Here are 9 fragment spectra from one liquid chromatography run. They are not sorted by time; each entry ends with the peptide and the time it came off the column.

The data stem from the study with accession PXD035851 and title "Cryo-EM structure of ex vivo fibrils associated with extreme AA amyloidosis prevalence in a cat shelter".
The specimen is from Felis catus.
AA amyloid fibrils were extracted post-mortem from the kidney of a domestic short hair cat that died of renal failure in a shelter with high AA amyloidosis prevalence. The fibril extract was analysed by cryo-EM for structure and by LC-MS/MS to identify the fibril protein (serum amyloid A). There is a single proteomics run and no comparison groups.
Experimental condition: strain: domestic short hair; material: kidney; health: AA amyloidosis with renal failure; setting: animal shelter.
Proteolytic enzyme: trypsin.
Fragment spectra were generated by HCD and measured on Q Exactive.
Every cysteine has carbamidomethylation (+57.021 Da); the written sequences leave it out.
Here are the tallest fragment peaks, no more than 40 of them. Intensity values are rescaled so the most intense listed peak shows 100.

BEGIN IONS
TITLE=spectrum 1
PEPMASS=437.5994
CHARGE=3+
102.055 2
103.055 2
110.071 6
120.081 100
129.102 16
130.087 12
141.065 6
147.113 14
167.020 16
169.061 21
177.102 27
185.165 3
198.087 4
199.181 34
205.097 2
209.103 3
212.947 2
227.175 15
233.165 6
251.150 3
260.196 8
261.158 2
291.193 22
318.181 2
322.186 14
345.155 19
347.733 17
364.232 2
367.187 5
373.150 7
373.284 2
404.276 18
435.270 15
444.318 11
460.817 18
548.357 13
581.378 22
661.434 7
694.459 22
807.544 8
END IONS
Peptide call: EGGFLLLHALLK (prob. 0.99)
Fragment annotation: a_1 = 102.06, Imm-H = 110.07, Imm-F = 120.08, y_1-H2O = 129.10, y_1-NH3 = 130.09, y_1 = 147.11, b_2-H2O = 169.06, internal-GF-CO = 177.10, internal-LL-CO = 199.18, internal-GF = 205.10, internal-HA = 209.10, internal-LL = 227.18, internal-FL-CO = 233.17, internal-LH = 251.15, y_2 = 260.20, internal-FL = 261.16, y_5(2+) = 291.19, internal-GFL = 318.18, internal-LHA = 322.19, y_6(2+) = 347.73, internal-LLH = 364.23, b_4-H2O = 373.15, y_3 = 373.28, y_7(2+) = 404.28, internal-LLHA = 435.27, y_4 = 444.32, y_8(2+) = 460.82, y_5 = 581.38, y_6 = 694.46, y_7 = 807.54
Retention time: 63.6 min

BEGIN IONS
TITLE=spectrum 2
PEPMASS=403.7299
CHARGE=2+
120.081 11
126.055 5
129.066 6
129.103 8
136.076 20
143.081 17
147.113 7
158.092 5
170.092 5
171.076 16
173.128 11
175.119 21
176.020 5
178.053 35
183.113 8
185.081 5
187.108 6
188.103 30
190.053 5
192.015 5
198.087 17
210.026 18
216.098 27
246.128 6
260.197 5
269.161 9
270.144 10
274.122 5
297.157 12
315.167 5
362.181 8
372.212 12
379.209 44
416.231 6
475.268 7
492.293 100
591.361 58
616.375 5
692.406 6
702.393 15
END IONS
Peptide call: NTVLGFR (prob. 0.99)
Fragment annotation: Imm-F = 120.08, y_1-NH3 = 158.09, y_1 = 175.12, a_2 = 188.10, b_2-H2O = 198.09, b_2 = 216.10, b_3-H2O = 297.16, b_3 = 315.17, y_3-NH3 = 362.18, y_3 = 379.21, y_4-NH3 = 475.27, y_4 = 492.29, y_5 = 591.36, y_6 = 692.41
Retention time: 43.8 min

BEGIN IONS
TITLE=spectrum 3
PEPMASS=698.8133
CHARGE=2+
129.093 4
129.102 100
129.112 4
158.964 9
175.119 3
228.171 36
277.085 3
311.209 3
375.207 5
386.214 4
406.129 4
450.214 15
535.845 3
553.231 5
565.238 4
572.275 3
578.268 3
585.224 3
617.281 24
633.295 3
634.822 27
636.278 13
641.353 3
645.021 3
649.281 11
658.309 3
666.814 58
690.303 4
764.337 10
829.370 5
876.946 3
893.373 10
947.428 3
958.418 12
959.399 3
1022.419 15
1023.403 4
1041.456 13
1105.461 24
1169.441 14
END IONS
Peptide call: VKM(+15.99)EEQADQM(+15.99)R (prob. 0.99)
Fragment annotation: y_1 = 175.12, b_2 = 228.17, b_3-CH4SO = 311.21, b_3 = 375.21, y_3-CH4SO = 386.21, internal-M(+15.99)EE = 406.13, y_3 = 450.21, y_9-CH4SO(2+) = 553.23, y_4 = 565.24, y_5-CH4SO = 572.28, y_9(2+) = 585.22, y_10-CH4SO(2+) = 617.28, b_5 = 633.30, y_5 = 636.28, y_10(2+) = 649.28, prec-CH4SO(2+) = 666.81, prec-NH3(2+) = 690.30, y_6 = 764.34, y_7 = 893.37, b_8 = 947.43, y_8-CH4SO = 958.42, y_8 = 1022.42, y_9-CH4SO = 1105.46, y_9 = 1169.44
Retention time: 26.2 min

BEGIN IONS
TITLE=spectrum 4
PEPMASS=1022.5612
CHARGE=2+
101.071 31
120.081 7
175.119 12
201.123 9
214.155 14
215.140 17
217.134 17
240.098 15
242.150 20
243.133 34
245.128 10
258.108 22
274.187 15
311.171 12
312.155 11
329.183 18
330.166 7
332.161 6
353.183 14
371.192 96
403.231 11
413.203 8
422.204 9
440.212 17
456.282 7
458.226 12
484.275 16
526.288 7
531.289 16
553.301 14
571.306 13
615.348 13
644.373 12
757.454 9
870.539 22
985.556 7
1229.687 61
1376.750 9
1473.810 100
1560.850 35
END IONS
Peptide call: IEQLSPFPFDLLLQEVR (prob. 0.99)
Fragment annotation: Imm-Q = 101.07, Imm-F = 120.08, y_1 = 175.12, internal-LS = 201.12, internal-QL-CO = 214.16, a_2 = 215.14, internal-PF-CO = 217.13, internal-EQ-H2O = 240.10, internal-QL = 242.15, b_2 = 243.13, internal-PF = 245.13, internal-EQ = 258.11, y_2 = 274.19, internal-QLS-H2O = 311.17, internal-QLS = 329.18, internal-SPF = 332.16, b_3-H2O = 353.18, b_3 = 371.19, y_3 = 403.23, a_4 = 456.28, internal-EQLS = 458.23, b_4 = 484.28, y_4 = 531.29, b_5-H2O = 553.30, b_5 = 571.31, y_10(2+) = 615.35, y_5 = 644.37, y_6 = 757.45, y_7 = 870.54, y_8 = 985.56, y_10 = 1229.69, y_11 = 1376.75, y_12 = 1473.81, y_13 = 1560.85
Retention time: 80.2 min

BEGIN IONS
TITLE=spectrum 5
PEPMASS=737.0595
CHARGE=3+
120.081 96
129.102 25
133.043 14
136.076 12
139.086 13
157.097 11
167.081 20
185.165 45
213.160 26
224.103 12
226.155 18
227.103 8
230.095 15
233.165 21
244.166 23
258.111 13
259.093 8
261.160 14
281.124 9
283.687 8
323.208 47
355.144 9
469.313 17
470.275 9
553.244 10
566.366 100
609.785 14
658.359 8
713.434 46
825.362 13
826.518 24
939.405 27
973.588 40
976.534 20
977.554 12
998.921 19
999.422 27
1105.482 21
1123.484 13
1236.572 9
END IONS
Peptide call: CPPPEMLGGPSIFIFPPKPK (prob. 0.99)
Fragment annotation: Imm-F = 120.08, y_1-H2O = 129.10, a_1 = 133.04, y_2-H2O = 226.16, internal-PE = 227.10, a_2 = 230.10, internal-IF-CO = 233.17, y_2 = 244.17, internal-IF = 261.16, y_5(2+) = 283.69, internal-PPK = 323.21, b_3 = 355.14, y_4 = 469.31, internal-FPPK = 470.28, y_5 = 566.37, y_6 = 713.43, b_7 = 825.36, y_7 = 826.52, b_9 = 939.41, y_8 = 973.59, y_18(2+) = 976.53, b_11-H2O = 1105.48, b_11 = 1123.48, b_12 = 1236.57
Retention time: 61.4 min

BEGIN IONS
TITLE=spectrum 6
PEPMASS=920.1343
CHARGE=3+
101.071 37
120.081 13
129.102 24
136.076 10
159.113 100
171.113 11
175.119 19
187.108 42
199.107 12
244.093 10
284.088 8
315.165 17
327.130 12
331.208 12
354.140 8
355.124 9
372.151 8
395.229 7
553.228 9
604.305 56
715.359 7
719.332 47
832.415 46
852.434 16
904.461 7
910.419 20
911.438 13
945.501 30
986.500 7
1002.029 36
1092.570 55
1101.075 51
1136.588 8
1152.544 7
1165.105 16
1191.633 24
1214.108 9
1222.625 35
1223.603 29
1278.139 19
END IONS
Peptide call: SVQDGAPTPVSGEKDVVFLIDGSEGVR (prob. 0.99)
Fragment annotation: Imm-Q = 101.07, Imm-F = 120.08, a_2 = 159.11, internal-PT-CO = 171.11, y_1 = 175.12, b_2 = 187.11, internal-PT = 199.11, internal-QD = 244.09, b_3 = 315.17, y_3 = 331.21, internal-QDGA = 372.15, internal-PTPV = 395.23, y_6 = 604.31, y_7 = 719.33, y_8 = 832.42, y_9 = 945.50, y_19(2+) = 1002.03, y_10 = 1092.57, y_21(2+) = 1101.08, y_22(2+) = 1136.59, y_23(2+) = 1165.11, y_11 = 1191.63, y_24-NH3(2+) = 1214.11, y_24(2+) = 1222.63, y_25-NH3(2+) = 1278.14
Retention time: 59.7 min

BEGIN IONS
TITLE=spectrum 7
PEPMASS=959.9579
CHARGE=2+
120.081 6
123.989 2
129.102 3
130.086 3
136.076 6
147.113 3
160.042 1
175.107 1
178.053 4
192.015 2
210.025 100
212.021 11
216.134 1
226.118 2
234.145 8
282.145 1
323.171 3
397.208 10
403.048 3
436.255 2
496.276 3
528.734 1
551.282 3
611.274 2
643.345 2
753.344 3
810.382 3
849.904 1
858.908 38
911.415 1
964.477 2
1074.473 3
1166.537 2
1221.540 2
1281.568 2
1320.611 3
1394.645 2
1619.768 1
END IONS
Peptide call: TTPPQLDSDGTYFVYSK (prob. 0.99)
Fragment annotation: Imm-F = 120.08, y_1-H2O = 129.10, y_1-NH3 = 130.09, Imm-Y = 136.08, y_1 = 147.11, a_2 = 175.11, y_2-H2O = 216.13, y_2 = 234.15, b_3-H2O = 282.15, internal-PPQ = 323.17, b_4 = 397.21, internal-PPQL = 436.26, y_4 = 496.28, internal-PPQLD = 551.28, y_5 = 643.35, y_13-NH3(2+) = 753.34, y_14(2+) = 810.38, y_15-H2O(2+) = 849.90, y_15(2+) = 858.91, y_8 = 964.48, y_10 = 1166.54, y_11 = 1281.57, y_12 = 1394.65, y_14 = 1619.77
Retention time: 53.3 min

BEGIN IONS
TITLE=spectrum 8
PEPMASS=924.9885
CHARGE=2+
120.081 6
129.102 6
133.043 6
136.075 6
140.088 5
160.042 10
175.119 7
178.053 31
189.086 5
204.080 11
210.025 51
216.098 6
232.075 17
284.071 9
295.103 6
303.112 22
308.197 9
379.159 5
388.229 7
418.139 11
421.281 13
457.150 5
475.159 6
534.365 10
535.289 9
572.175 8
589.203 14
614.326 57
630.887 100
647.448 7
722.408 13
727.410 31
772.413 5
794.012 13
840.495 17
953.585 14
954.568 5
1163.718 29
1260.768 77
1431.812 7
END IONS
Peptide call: CAADGNPPLLLLPENVR (prob. 0.99)
Fragment annotation: a_1 = 133.04, y_1 = 175.12, a_2 = 204.08, b_2 = 232.08, b_3 = 303.11, internal-PPL = 308.20, y_3 = 388.23, b_4 = 418.14, internal-PPLL = 421.28, b_5-H2O = 457.15, b_5 = 475.16, internal-PPLLL = 534.37, b_6-NH3 = 572.18, b_6 = 589.20, y_5 = 614.33, y_11(2+) = 630.89, internal-PPLLLL = 647.45, y_6 = 727.41, y_7 = 840.50, y_8 = 953.59, y_10 = 1163.72, y_11 = 1260.77
Retention time: 61.5 min

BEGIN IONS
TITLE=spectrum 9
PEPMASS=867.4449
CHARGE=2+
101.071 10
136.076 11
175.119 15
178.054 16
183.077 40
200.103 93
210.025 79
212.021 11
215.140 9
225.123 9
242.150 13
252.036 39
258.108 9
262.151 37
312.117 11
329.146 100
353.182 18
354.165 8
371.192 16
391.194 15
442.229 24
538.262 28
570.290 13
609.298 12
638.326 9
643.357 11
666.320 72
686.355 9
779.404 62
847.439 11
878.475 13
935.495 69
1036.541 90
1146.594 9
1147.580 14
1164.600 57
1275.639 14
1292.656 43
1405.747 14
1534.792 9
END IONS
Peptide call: AQELQQTGVLGAFESR (prob. 0.99)
Fragment annotation: Imm-Q = 101.07, y_1 = 175.12, b_2-NH3 = 183.08, b_2 = 200.10, internal-LQ = 242.15, internal-QE = 258.11, y_2 = 262.15, b_3-NH3 = 312.12, b_3 = 329.15, internal-QEL-H2O = 353.18, internal-QEL = 371.19, y_3 = 391.19, b_4 = 442.23, y_4 = 538.26, b_5 = 570.29, y_5 = 609.30, y_12-NH3(2+) = 638.33, y_6 = 666.32, y_7 = 779.40, y_8 = 878.48, y_9 = 935.50, y_10 = 1036.54, y_11-H2O = 1146.59, y_11-NH3 = 1147.58, y_11 = 1164.60, y_12-NH3 = 1275.64, y_12 = 1292.66, y_13 = 1405.75, y_14 = 1534.79
Retention time: 54.9 min